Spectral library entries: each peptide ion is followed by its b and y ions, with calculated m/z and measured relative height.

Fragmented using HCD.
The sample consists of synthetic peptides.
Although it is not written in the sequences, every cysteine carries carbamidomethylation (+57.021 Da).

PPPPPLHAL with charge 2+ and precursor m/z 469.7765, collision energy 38
132.10 [11] [y1]
195.11 [28] [b2]
203.14 [9] [y2]
275.67 [2] [y5^2+]
292.17 [5] [b3]
324.20 [16] [y6^2+]
340.20 [27] [y3]
368.71 [7] [b7^2+]
372.72 [28] [y7^2+]
389.22 [3] [b4]
421.25 [7] [y8^2+]
453.28 [2] [y4]
486.27 [2] [b5]
550.33 [24] [y5]
599.36 [27] [b6]
647.39 [100] [y6]
744.44 [47] [y7]
841.49 [8] [y8]

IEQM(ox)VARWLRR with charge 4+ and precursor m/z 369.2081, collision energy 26
175.12 [47] [y1]
243.13 [8] [b2]
368.55 [7] [y8^3+]
411.23 [54] [y9^3+]
454.25 [100] [y10^3+]
478.80 [21] [y7^2+]
552.32 [18] [y8^2+]

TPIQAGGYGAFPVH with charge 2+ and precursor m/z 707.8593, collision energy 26
156.08 [88] [y1]
199.11 [24] [b2]
255.15 [6] [y2]
312.19 [34] [b3]
352.20 [100] [y3]
440.25 [45] [b4]
499.27 [20] [y4]
511.29 [38] [b5]
552.27 [9] [y11^2+]
568.31 [6] [b6]
570.30 [5] [y5]
608.81 [13] [y12^2+]
625.33 [6] [b7]
627.32 [26] [y6]
657.34 [52] [y13^2+]
788.39 [11] [b8]
790.39 [11] [y7]
845.42 [6] [b9]
847.41 [16] [y8]
904.43 [82] [y9]
916.45 [22] [b10]
975.47 [85] [y10]
1063.52 [44] [b11]
1103.53 [42] [y11]
1160.57 [2] [b12]
1216.61 [23] [y12]
1259.64 [26] [b13]

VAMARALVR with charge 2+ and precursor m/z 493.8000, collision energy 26
171.11 [26] [b2]
175.12 [95] [y1]
302.15 [3] [b3]
373.19 [4] [b4]
408.75 [4] [y7^2+]
444.27 [4] [y8^2+]
458.31 [15] [y4]
529.29 [5] [b5]
713.41 [23] [b7]
812.48 [100] [b8]

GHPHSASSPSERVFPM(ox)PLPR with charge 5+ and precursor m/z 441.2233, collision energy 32
175.12 [24] [y1]
195.09 [32] [b2]
215.10 [5] [b4^2+]
241.66 [4] [y4^2+]
258.62 [6] [b5^2+]
272.17 [54] [y2]
294.14 [10] [b6^2+]
337.65 [6] [b7^2+]
381.17 [12] [b8^2+]
385.26 [7] [y3]
410.86 [14] [b12^3+]
429.20 [7] [b4]
443.88 [54] [b13^3+]
482.31 [100] [y4]
492.90 [32] [b14^3+]
587.27 [4] [b6]
615.78 [12] [b12^2+]
629.34 [2] [y10^2+]
629.34 [2] [y5]
665.32 [41] [b13^2+]
674.30 [2] [b7]
738.85 [18] [b14^2+]
761.33 [4] [b8]

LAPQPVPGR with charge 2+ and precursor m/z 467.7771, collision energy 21
185.13 [2] [b2]
282.18 [1] [b3]
327.19 [1] [y6^2+]
329.19 [1] [y3]
375.72 [100] [y7^2+]
410.24 [1] [b4]
411.24 [3] [y8^2+]
525.31 [21] [y5]
606.36 [1] [b6]
653.37 [1] [y6]
750.43 [5] [y7]

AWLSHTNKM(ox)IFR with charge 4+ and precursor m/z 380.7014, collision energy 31
175.12 [63] [y1]
258.12 [27] [b2]
291.66 [6] [y4^2+]
322.19 [56] [y2]
354.86 [20] [y8^3+]
355.70 [5] [y5^2+]
383.87 [18] [y9^3+]
412.73 [8] [y6^2+]
421.56 [10] [y10^3+]
435.27 [100] [y3]
449.23 [3] [b11^3+]
463.25 [23] [y7^2+]
531.78 [30] [y8^2+]
575.30 [45] [y9^2+]
582.31 [31] [y4]
631.84 [15] [y10^2+]
710.40 [8] [y5]
824.44 [11] [y6]
925.49 [20] [y7]

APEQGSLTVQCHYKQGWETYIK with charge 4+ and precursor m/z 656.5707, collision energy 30
147.11 [100] [y1]
169.10 [77] [b2]
260.20 [36] [y2]
298.14 [25] [b3]
423.26 [14] [y3]
426.20 [22] [b4]
483.22 [12] [b5]
484.91 [10] [y11^3+]
524.31 [33] [y4]
538.26 [14] [y12^3+]
570.25 [25] [b6]
576.81 [18] [y9^2+]
580.94 [9] [y13^3+]
613.97 [18] [y14^3+]
647.65 [14] [y15^3+]
653.35 [51] [y5]
658.34 [25] [y10^2+]
683.34 [28] [b7]
685.34 [27] [y16^3+]
714.35 [12] [y17^3+]
726.87 [32] [y11^2+]
733.36 [35] [y18^3+]
734.34 [26] [b19^3+]
776.05 [17] [y19^3+]
784.38 [27] [b8]
800.38 [11] [b14^2+]
806.88 [72] [y12^2+]
870.91 [61] [y13^2+]
896.45 [50] [y7]
920.45 [75] [y14^2+]
970.97 [73] [y15^2+]
1027.51 [22] [y16^2+]
1071.03 [15] [y17^2+]
1099.54 [38] [y18^2+]